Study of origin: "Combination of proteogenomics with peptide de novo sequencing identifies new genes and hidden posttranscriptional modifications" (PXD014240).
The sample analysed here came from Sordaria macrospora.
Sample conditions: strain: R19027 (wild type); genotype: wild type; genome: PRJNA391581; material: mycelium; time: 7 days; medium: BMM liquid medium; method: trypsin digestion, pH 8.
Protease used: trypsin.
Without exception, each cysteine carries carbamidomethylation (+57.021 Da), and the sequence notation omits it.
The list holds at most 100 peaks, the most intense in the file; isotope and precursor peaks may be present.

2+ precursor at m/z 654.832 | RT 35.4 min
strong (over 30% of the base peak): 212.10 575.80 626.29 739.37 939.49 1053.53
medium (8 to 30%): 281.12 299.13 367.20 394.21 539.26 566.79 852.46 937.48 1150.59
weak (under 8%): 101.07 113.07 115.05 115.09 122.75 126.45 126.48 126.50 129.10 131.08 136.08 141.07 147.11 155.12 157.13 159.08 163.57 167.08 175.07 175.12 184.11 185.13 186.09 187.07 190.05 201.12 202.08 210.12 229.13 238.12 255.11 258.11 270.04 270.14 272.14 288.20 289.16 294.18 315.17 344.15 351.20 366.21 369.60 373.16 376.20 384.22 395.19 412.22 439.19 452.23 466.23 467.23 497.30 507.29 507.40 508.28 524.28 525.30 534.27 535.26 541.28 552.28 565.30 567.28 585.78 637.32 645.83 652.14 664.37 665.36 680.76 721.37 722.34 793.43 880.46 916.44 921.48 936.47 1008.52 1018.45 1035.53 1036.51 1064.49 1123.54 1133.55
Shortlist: {"GTPNSILSSYNR": "confident"}
Mods: none
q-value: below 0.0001
Source protein: Aconitate hydratase, mitochondrial (SMACR_03518, A0A8S9A201)
Location: 450-461
Taxon: Sordaria macrospora
Order not shown by the fragments: G1-T2
Matched peaks:
a2: 131.08
imm Y: 136.08
b2-H2O: 141.07
b2: 159.08
int. SS: 175.07
y1: 175.12
int. PN-CO: 184.11
int. SI: 201.12
int. NS: 202.08
int. PN: 212.10
b3-H2O: 238.12
y2-NH3: 272.14
int. PNS-H2O: 281.12
y2: 289.16
int. PNS: 299.13
int. NSI: 315.17
int. PNSI: 412.22
b5-H2O: 439.19
y3: 452.23
int. PNSIL: 525.30
y4: 539.26
b6-H2O: 552.28
y10-H2O++: 566.79
y10-NH3++: 567.28
y10++: 575.80
y5: 626.29
precursor-H2O++: 645.83
b7-H2O: 665.36
y6-H2O: 721.37
y6: 739.37
y7: 852.46
y8-H2O: 921.48
y8: 939.49
y9-H2O: 1035.53
y9-NH3: 1036.51
y9: 1053.53
y10-NH3: 1133.55
y10: 1150.59